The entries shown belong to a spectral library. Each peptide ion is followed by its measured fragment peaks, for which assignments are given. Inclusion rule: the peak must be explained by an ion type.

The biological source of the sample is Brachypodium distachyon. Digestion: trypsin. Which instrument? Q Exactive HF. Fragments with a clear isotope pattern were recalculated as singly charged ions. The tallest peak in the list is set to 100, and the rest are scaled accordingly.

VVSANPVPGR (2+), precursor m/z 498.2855
```
> 131.082:7.3 <int. SA-CO>
> 158.092:7.8 <y1-NH3>
> 159.077:12.4 <int. SA>
> 171.149:76.2 <a2>
> 175.119:37.5 <y1>
> 186.088:7.9 <int. AN>
> 199.144:36.8 <b2>
> 268.165:8.8 <b3-H2O>
> 273.121:7.5 <int. SAN>
> 286.178:9.2 <b3>
> 312.167:11.1 <y3-NH3>
> 329.193:29.2 <y3>
> 428.263:6.8 <y4>
> 525.315:100.0 <y5>
> 639.361:26.7 <y6>
> 797.426:89.9 <y8>
```
How sure: firm, 99%